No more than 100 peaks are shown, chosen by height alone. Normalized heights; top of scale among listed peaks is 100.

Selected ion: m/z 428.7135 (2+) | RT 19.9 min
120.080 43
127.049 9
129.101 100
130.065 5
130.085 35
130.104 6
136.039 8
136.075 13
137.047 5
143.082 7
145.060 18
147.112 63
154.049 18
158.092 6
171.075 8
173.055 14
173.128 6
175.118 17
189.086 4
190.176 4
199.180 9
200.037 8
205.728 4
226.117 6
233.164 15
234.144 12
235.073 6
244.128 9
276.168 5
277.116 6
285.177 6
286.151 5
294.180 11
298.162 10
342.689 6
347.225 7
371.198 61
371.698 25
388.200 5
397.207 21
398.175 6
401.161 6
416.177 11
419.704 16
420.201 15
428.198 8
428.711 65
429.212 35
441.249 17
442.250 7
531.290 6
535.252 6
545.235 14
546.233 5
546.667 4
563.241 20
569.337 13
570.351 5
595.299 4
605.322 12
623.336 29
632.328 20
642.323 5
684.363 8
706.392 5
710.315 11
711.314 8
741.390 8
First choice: DGDKFFK
Reliability: 0.99
Not ruled out: nothing close
Calculated monoisotopic mass: 855.4127 Da
Precursor error: -0.3 ppm
Bonds covered: 6 of 6
Source protein: Probable U6 snRNA-associated Sm-like protein LSm4 (lsm-4, Q19952)
Species: Caenorhabditis elegans
Precursor neutral mass: 855.412 Da
Identified fragments: immonium F 120.080, y1-H2O 129.101, y1-NH3 130.085, y1-H2O isotope 130.104, a2 145.060, y1 147.112, b2 173.055, internal DK 244.128, y2-H2O 276.168, y4(2+) 285.177, y2 294.180, y5(2+) 342.689, y6(2+) 371.198, y6(2+) isotope 371.698, b4 416.177, parent-H2O(2+) 419.704, parent(2+) 428.711, parent(2+) isotope 429.212, y3 441.249, y3 isotope 442.250, a5 535.252, b5-H2O 545.235, b5 563.241, y4 569.337, y5 684.363, b6 710.315, b6 isotope 711.314, y6 741.390

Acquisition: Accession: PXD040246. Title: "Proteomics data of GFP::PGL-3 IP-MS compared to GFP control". The sample is from Caenorhabditis elegans. Recorded for this sample: material: embryos; treatment: heat stress (26 °C); extract: GFP-Trap immunoprecipitation. The sample was digested using trypsin. Instrument and fragmentation method: Orbitrap Exploris 480, HCD.